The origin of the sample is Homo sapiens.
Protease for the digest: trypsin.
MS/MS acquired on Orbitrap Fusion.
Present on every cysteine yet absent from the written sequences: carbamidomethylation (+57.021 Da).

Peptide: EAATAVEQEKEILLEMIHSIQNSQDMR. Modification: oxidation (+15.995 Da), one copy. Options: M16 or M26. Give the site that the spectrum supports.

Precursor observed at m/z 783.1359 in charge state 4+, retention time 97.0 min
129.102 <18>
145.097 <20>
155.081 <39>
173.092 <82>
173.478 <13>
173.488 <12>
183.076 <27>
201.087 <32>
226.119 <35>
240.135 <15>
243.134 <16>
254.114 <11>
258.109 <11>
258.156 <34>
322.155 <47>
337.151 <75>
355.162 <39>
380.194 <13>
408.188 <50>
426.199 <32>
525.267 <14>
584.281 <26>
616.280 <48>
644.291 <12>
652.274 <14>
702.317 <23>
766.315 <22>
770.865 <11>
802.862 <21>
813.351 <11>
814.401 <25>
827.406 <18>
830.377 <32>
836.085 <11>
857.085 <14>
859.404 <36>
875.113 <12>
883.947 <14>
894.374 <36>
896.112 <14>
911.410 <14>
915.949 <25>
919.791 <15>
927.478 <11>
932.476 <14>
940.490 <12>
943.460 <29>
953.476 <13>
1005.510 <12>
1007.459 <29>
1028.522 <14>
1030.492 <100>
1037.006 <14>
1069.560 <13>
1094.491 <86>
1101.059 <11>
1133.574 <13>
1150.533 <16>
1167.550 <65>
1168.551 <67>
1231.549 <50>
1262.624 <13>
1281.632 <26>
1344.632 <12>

With the modification on M26 there is a fit to y10²⁺ at 616.280, y9 at 1094.491 and y10 at 1231.549; with it on M16 there is not. The residue carrying it is M26: EAATAVEQEKEILLEMIHSIQNSQDM(ox)R.

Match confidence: 99%
Annotation:
173.092: a2
183.076: b2-H2O
201.087: b2
243.134: int(EI)
254.114: b3-H2O
258.109: int(EQ)
258.156: y2-CH4SO
322.155: y2
355.162: b4-H2O
426.199: b5-H2O
525.267: b6-H2O
584.281: y10-CH4SO²⁺
616.280: y10²⁺
652.274: y5
702.317: y6-CH4SO
766.315: y6
770.865: y13-CH4SO²⁺
802.862: y13²⁺
827.406: y14-CH4SO²⁺
830.377: y7-CH4SO
859.404: y14²⁺
883.947: y15-CH4SO²⁺
894.374: y7
896.112: y22³⁺
911.410: b9-H2O
915.949: y15²⁺
919.791: y23³⁺
943.460: y8-CH4SO
953.476: y24³⁺
1007.459: y8
1030.492: y9-CH4SO
1037.006: y17²⁺
1094.491: y9
1101.059: y18²⁺
1167.550: y10-CH4SO
1168.551: b11-H2O
1231.549: y10
1281.632: b12-H2O
1344.632: y11